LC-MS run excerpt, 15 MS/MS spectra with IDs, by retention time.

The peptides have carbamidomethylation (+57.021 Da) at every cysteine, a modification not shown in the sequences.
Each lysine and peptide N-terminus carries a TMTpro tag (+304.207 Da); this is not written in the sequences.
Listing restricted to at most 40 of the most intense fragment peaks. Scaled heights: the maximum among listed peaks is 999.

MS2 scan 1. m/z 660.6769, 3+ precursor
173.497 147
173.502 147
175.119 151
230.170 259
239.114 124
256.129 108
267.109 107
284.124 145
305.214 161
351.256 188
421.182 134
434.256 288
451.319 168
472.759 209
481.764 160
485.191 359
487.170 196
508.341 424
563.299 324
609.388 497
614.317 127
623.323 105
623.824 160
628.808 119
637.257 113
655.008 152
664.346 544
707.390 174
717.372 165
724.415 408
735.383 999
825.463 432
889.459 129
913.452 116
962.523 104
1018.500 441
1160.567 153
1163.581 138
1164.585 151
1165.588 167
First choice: EETAPGEHTDTGK [high]
Modified residues: only the fixed ones; Formula: C71[13C]14H136N18[15N]4O31; Intensity explained: 74%; Organism: Rattus norvegicus; Precursor neutral mass: 1979.009 Da
Labelled peaks:
239.114,int. HT
267.109,int. EH
284.124,int. PGE
305.214,whole tag
421.182,int. PGEH
434.256,b_1
451.319,y_1
472.759,y_6-H2O^2
481.764,y_6^2
508.341,y_2
563.299,b_2
609.388,y_3
614.317,y_9-H2O^2
623.323,y_9^2
623.824,y_9^2 isotope
628.808,b_9^2
637.257,int. PGEHTD
664.346,b_3
707.390,y_4-NH3
717.372,b_4-H2O
724.415,y_4
735.383,b_4
825.463,y_5
889.459,b_6
962.523,y_6
1018.500,b_7

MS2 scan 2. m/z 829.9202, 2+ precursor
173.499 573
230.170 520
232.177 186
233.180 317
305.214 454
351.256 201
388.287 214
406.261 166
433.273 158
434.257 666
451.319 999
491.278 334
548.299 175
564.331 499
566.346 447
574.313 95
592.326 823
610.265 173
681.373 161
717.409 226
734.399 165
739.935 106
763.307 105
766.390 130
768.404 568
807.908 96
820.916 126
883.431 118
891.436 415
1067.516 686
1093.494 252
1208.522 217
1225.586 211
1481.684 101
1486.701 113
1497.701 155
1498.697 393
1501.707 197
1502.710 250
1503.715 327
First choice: EGTPSDSDDK [high]
Modified residues: only the fixed ones; Formula: C56[13C]14H113N13[15N]4O28; Intensity explained: 60%; Organism: Rattus norvegicus; Precursor neutral mass: 1657.826 Da
Labelled peaks:
305.214,whole tag
406.261,a_1
434.257,b_1
451.319,y_1
491.278,b_2
564.331,a_3
566.346,y_2
574.313,b_3-H2O
592.326,b_3
681.373,y_3
768.404,y_4
820.916,p-H2O^2
883.431,y_5
891.436,b_6
1067.516,y_7
1093.494,b_8
1208.522,b_9
1225.586,y_9

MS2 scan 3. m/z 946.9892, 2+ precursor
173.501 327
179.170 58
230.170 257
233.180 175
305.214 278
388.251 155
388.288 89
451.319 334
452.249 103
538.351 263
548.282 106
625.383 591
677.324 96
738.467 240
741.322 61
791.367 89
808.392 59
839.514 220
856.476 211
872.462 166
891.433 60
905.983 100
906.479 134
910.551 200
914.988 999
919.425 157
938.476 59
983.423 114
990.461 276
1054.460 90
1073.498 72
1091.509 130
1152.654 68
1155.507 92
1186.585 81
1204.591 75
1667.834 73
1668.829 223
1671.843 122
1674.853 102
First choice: M(ox)CENQATISSK [high]
Modified residues: oxidation on M1; Formula: C65[13C]14H135N17[15N]4O27S2; Intensity explained: 65%; Organism: Rattus norvegicus; Precursor neutral mass: 1891.964 Da
Labelled peaks:
305.214,whole tag
451.319,y_1
452.249,b_1
538.351,y_2
548.282,b_2-CH4SO
625.383,y_3
677.324,b_3-CH4SO
738.467,y_4
741.322,b_3
791.367,b_4-CH4SO
839.514,y_5
910.551,y_6
914.988,p-CH4SO^2
919.425,b_5-CH4SO
938.476,p-NH3^2
983.423,b_5
990.461,b_6-CH4SO
1054.460,b_6
1091.509,b_7-CH4SO
1152.654,y_8
1155.507,b_7
1204.591,b_8-CH4SO

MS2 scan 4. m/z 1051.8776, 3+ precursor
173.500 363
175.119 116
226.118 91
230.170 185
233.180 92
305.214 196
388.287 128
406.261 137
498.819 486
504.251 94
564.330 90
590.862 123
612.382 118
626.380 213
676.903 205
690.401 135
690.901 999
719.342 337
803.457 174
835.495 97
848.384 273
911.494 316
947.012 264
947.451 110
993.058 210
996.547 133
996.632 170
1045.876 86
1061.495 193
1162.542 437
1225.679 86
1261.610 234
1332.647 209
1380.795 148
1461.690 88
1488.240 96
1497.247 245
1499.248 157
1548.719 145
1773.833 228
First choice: TGTKPSAEPQSEAVTNVESQNTNR [high]
Modified residues: only the fixed ones; Formula: C118[13C]14H219N35[15N]4O49; Intensity explained: 74%; Organism: Rattus norvegicus; Precursor neutral mass: 3152.611 Da
Labelled peaks:
175.119,y_1
226.118,int. PQ
305.214,whole tag
406.261,b_1
498.819,b_4^2
504.251,y_4
564.330,b_3
590.862,b_6^2
626.380,b_7^2
690.901,b_8^2
719.342,y_6
803.457,b_10^2
848.384,y_7
911.494,b_12^2
947.012,b_13^2
947.451,y_8
996.547,b_14^2
996.632,b_4
1045.876,p-H2O^3
1061.495,y_9
1162.542,y_10
1261.610,y_11
1332.647,y_12
1380.795,b_8
1461.690,y_13
1548.719,y_14
1773.833,y_16

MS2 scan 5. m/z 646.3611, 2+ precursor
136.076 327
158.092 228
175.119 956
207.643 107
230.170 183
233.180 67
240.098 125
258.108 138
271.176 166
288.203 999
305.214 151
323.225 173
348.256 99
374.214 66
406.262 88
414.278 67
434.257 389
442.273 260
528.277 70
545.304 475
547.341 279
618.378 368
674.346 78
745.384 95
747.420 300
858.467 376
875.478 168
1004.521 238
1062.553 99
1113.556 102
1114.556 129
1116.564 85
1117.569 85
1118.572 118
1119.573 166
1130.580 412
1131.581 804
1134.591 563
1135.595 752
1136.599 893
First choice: ELAEQELR [high]
Modified residues: only the fixed ones; Formula: C49[13C]7H95N13[15N]2O19; Intensity explained: 51%; Organism: Rattus norvegicus; Precursor neutral mass: 1290.708 Da
Labelled peaks:
158.092,y_1-NH3
175.119,y_1
240.098,int. EQ-H2O
258.108,int. EQ
271.176,y_2-NH3
288.203,y_2
305.214,whole tag
406.262,a_1
434.257,b_1
528.277,y_4-NH3
545.304,y_4
547.341,b_2
618.378,b_3
674.346,y_5
745.384,y_6
747.420,b_4
858.467,y_7
875.478,b_5
1004.521,b_6

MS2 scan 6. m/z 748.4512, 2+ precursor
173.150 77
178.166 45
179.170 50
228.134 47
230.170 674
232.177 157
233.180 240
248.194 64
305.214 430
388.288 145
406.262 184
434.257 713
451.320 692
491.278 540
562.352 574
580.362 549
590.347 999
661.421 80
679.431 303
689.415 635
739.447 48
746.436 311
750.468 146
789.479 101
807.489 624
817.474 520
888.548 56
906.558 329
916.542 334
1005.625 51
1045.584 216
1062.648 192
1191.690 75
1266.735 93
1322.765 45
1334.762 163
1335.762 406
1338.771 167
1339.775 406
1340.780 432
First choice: EGVVGAVEK [high]
Modified residues: only the fixed ones; Formula: C54[13C]14H116N12[15N]4O20; Intensity explained: 73%; Organism: Rattus norvegicus; Precursor neutral mass: 1494.888 Da
Labelled peaks:
228.134,int. VGA
305.214,whole tag
406.262,a_1
434.257,b_1
451.320,y_1
491.278,b_2
562.352,a_3
580.362,y_2
590.347,b_3
661.421,y_3-H2O
679.431,y_3
689.415,b_4
739.447,p-H2O^2
746.436,b_5
750.468,y_4
789.479,y_5-H2O
807.489,y_5
817.474,b_6
888.548,y_6-H2O
906.558,y_6
916.542,b_7
1005.625,y_7
1045.584,b_8
1062.648,y_8

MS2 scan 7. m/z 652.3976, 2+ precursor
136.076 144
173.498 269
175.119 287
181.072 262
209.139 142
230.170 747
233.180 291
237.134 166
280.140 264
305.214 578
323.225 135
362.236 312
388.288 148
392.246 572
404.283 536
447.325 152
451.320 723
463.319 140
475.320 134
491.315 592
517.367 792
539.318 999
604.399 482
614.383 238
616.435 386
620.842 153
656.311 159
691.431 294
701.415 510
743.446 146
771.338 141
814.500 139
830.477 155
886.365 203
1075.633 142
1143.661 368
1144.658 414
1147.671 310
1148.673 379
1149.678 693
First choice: GLSSGFK [fairly high]
Modified residues: only the fixed ones; Formula: C47[13C]14H100N10[15N]4O16; Intensity explained: 14%; Precursor neutral mass: 1302.781 Da
Labelled peaks:
305.214,whole tag
362.236,b_1
447.325,a_2
451.320,y_1
475.320,b_2

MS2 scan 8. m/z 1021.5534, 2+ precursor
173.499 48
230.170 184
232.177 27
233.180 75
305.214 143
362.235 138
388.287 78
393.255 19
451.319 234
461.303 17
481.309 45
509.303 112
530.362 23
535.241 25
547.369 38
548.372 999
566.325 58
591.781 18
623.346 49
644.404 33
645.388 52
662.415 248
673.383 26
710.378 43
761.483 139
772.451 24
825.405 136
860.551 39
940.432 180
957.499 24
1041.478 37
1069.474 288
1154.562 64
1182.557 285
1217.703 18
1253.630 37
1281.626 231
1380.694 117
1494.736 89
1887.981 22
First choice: GFGGSDDELVVNPK [high]
Modified residues: only the fixed ones; Formula: C78[13C]14H146N18[15N]4O29; Intensity explained: 86%; Organism: Rattus norvegicus; Precursor neutral mass: 2041.092 Da
Labelled peaks:
305.214,whole tag
362.235,b_1
451.319,y_1
481.309,a_2
509.303,b_2
530.362,y_2-H2O
548.372,y_2
566.325,b_3
623.346,b_4
644.404,y_3-H2O
645.388,y_3-NH3
662.415,y_3
710.378,b_5
761.483,y_4
825.405,b_6
860.551,y_5
940.432,b_7
1041.478,a_8
1069.474,b_8
1154.562,a_9
1182.557,b_9
1217.703,y_8
1253.630,a_10
1281.626,b_10
1380.694,b_11
1494.736,b_12

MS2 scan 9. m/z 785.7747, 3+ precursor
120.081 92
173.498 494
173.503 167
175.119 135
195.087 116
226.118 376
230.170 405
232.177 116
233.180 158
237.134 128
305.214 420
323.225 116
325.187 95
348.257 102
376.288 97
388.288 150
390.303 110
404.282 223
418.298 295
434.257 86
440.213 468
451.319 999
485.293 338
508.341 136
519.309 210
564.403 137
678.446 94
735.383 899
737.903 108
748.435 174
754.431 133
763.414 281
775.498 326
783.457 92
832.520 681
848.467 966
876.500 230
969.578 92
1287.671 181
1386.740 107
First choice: VDTDIPQVDVHGPNLK [high]
Modified residues: only the fixed ones; Formula: C92[13C]14H173N23[15N]4O32; Intensity explained: 67%; Organism: Rattus norvegicus; Precursor neutral mass: 2354.302 Da
Labelled peaks:
195.087,int. HG
226.118,int. PQ
237.134,int. VH
305.214,whole tag
325.187,int. PQV
376.288,a_1
404.282,b_1
440.213,int. PQVD
451.319,y_1
485.293,y_6^2
519.309,b_2
564.403,y_2
678.446,y_3
735.383,b_4
754.431,y_11^2
775.498,y_4
832.520,y_5
848.467,b_5
969.578,y_6
1287.671,b_9
1386.740,b_10

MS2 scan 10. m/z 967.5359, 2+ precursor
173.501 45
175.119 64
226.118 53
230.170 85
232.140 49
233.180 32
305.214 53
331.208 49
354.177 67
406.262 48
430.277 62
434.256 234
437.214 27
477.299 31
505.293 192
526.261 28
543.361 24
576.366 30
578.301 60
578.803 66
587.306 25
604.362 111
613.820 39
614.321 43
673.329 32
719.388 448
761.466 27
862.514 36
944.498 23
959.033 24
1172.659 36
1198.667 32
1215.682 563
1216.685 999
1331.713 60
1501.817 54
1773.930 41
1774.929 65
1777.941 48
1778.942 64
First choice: EAVDPQQTAFIVVGR [high]
Modified residues: only the fixed ones; Formula: C80[13C]7H141N21[15N]2O26; Intensity explained: 55%; Organism: Rattus norvegicus; Precursor neutral mass: 1933.057 Da
Labelled peaks:
175.119,y_1
226.118,int. PQ
232.140,y_2
305.214,whole tag
331.208,y_3
354.177,int. PQQ
406.262,a_1
430.277,y_4
434.256,b_1
477.299,a_2
505.293,b_2
526.261,int. PQQTA
543.361,y_5
576.366,a_3
604.362,b_3
673.329,int. PQQTAF
719.388,b_4
761.466,y_7
862.514,y_8
944.498,b_6
1198.667,y_11-NH3
1215.682,y_11

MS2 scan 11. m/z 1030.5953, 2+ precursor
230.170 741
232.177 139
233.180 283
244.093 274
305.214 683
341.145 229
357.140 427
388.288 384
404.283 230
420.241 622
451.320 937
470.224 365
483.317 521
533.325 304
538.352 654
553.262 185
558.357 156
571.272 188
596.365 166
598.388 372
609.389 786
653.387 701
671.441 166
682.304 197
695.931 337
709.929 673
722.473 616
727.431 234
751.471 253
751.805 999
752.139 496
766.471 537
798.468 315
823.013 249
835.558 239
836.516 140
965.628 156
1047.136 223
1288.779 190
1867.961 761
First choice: VESLSYQLSGLQK [fairly high]
Modified residues: only the fixed ones; Formula: C80[13C]14H156N18[15N]4O28; Intensity explained: 14%; Organism: Rattus norvegicus; Precursor neutral mass: 2059.176 Da
Labelled peaks:
305.214,whole tag
404.283,b_1
451.320,y_1
533.325,b_2
836.516,y_5

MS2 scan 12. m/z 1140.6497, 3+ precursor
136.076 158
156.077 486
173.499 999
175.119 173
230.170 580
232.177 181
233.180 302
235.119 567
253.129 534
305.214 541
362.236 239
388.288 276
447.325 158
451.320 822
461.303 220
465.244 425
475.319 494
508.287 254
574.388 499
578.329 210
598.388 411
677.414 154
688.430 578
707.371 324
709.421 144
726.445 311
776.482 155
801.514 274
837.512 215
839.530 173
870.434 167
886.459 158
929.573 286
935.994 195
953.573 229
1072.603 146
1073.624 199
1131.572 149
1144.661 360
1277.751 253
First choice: GLVNLQSGAPKPEENPNLNIQFK [high]
Modified residues: only the fixed ones; Formula: C135[13C]21H254N34[15N]6O44; Intensity explained: 48%; Organism: Rattus norvegicus; Precursor neutral mass: 3418.927 Da
Labelled peaks:
305.214,whole tag
362.236,b_1
447.325,a_2
451.320,y_1
475.319,b_2
574.388,b_3
598.388,y_2
688.430,b_4
709.421,y_3-NH3
726.445,y_3
801.514,b_5
837.512,b_11^2
839.530,y_4
929.573,b_6
953.573,y_5
1073.624,b_8
1144.661,b_9
1277.751,y_8

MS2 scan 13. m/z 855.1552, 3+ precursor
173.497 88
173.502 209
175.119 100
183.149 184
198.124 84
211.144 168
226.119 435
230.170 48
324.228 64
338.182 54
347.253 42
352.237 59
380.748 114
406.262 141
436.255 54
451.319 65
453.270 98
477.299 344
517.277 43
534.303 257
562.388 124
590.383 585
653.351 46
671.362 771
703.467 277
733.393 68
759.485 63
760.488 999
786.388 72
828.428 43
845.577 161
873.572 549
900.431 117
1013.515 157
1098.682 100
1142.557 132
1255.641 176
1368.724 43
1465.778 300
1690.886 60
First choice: TAILGLPQPLLEINDHPVYR [high]
Modified residues: only the fixed ones; Formula: C112[13C]7H192N28[15N]2O32; Intensity explained: 90%; Precursor neutral mass: 2562.444 Da
Labelled peaks:
175.119,y_1
183.149,int. LP-CO
198.124,int. PQ-CO
211.144,int. LP
226.119,int. PQ
324.228,int. PLL
338.182,y_2
406.262,b_1
436.255,int. LPQP
453.270,int. PLLE
477.299,b_2
517.277,y_4-NH3
534.303,y_4
562.388,a_3
590.383,b_3
671.362,y_5
703.467,b_4
733.393,y_12^2
760.488,b_5
786.388,y_6
845.577,a_6
873.572,b_6
900.431,y_7
1013.515,y_8
1098.682,b_8
1142.557,y_9
1255.641,y_10
1368.724,y_11
1465.778,y_12
1690.886,y_14

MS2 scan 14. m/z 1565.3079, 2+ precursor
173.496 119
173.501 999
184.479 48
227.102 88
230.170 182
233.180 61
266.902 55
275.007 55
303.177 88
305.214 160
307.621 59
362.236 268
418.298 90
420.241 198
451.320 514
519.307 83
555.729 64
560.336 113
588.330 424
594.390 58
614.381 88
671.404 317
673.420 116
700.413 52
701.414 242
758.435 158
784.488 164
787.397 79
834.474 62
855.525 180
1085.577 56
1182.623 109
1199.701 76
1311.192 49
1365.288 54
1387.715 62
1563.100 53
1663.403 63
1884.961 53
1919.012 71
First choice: GPELGPETSMEGDVLDTLEALGYK [fairly high]
Modified residues: only the fixed ones; Formula: C125[13C]14H223N27[15N]4O47S; Intensity explained: 50%; Precursor neutral mass: 3128.601 Da
Labelled peaks:
227.102,int. PE
305.214,whole tag
362.236,b_1
451.320,y_1
560.336,a_3
588.330,b_3
614.381,y_2
671.404,y_3
673.420,a_4
701.414,b_4
758.435,b_5
784.488,y_4
855.525,y_5
1085.577,b_8

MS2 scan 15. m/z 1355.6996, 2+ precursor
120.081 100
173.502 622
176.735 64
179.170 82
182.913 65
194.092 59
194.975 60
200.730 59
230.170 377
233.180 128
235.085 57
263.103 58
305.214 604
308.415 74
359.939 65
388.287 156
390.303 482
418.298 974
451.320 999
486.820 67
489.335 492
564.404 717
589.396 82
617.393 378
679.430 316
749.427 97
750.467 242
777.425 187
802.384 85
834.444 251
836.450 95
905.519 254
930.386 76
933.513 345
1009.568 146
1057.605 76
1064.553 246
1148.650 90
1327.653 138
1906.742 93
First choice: LAQCGVMFDFLDCVADLK [high]
Modified residues: only the fixed ones; Formula: C108[13C]14H194N24[15N]4O34S3; Intensity explained: 73%; Organism: Rattus norvegicus; Precursor neutral mass: 2709.385 Da
Labelled peaks:
120.081,Imm-F
263.103,int. FD
305.214,whole tag
390.303,a_1
418.298,b_1
451.320,y_1
489.335,b_2
564.404,y_2
589.396,a_3
617.393,b_3
679.430,y_3
749.427,a_4
750.467,y_4
777.425,b_4
834.444,b_5
905.519,a_6
933.513,b_6
1009.568,y_6
1064.553,b_7

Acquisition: The sample derives from Rattus norvegicus. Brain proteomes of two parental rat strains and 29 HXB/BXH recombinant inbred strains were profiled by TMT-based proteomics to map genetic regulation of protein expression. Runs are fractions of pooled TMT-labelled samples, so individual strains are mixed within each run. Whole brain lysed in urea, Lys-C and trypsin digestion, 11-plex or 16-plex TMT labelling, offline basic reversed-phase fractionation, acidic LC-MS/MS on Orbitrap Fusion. Conditions of this sample: material: whole brain. Enzyme: trypsin. Tandem mass spectra were obtained on Orbitrap Fusion by means of HCD fragmentation.